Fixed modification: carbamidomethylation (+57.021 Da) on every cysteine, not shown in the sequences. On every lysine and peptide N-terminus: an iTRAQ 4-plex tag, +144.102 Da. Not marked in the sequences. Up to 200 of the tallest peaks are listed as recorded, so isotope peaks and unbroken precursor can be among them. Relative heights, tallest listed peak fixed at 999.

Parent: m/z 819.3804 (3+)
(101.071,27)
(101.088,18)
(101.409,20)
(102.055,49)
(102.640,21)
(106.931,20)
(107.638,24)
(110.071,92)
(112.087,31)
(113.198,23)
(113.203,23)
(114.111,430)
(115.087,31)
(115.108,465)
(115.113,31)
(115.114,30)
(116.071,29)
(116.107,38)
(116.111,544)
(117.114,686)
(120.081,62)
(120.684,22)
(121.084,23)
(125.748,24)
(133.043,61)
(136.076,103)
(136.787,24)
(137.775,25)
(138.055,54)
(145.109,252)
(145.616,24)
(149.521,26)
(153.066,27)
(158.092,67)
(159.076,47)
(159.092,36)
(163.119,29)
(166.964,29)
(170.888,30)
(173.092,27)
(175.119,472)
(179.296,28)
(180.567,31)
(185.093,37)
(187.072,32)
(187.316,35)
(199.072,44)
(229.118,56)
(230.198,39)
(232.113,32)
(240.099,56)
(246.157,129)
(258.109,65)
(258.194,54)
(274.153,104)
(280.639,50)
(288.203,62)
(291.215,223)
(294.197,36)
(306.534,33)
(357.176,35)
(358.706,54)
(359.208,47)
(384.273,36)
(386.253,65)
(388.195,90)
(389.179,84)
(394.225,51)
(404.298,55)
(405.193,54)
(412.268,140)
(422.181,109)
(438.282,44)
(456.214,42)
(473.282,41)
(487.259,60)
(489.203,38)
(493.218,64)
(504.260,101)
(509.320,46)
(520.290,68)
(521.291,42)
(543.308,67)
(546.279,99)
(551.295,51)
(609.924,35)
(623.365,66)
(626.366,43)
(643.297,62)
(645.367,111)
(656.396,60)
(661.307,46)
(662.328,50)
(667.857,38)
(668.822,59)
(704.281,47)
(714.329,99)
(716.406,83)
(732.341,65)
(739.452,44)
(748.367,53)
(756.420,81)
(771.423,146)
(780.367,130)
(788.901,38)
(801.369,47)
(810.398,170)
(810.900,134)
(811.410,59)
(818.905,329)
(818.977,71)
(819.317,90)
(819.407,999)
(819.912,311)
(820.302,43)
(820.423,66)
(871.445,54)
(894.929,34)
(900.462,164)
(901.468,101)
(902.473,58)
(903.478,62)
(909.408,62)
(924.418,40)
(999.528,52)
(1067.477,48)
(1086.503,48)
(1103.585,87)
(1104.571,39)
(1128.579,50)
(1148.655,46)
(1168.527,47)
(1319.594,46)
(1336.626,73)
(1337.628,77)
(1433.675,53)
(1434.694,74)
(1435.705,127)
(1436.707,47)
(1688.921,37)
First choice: GPIMLDEVECTGTESSLASCR
ID confidence: confident
Modified residues: only the fixed ones; Mass error: +1.7 ppm; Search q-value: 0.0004; From protein: Galectin-3-binding protein (Lgals3bp, Q07797); Neutral mass: 2455.119 Da; Order not shown by the fragments: G1-I3, G12-T13, S15-L17, S19-C20
Matched peaks:
reporter ion: 117.114
reporter ion: 116.111
y1: 175.119
reporter ion: 115.108
reporter ion: 114.111
whole tag: 145.109
b7: 900.462
b6: 771.423
b3: 412.268
y7: 780.367
y3: 422.181
b7+i: 901.468
y1-NH3: 158.092
b4: 543.308
y4: 493.218
y8: 909.408
b7+3i: 903.478
imm. C(cam): 133.043
b5: 656.396
b7+2i: 902.473
b8: 999.528
b9: 1128.579
imm. E: 102.055
y10: 1067.477
y11: 1168.527
reporter ion: 116.107
int. MLDE: 489.203
a3: 384.273
reporter ion: 115.113
imm. R-NH3: 112.087
reporter ion: 115.114

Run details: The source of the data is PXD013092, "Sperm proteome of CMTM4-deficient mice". Sample origin: Mus musculus. Digested with trypsin. The instrument was Q Exactive.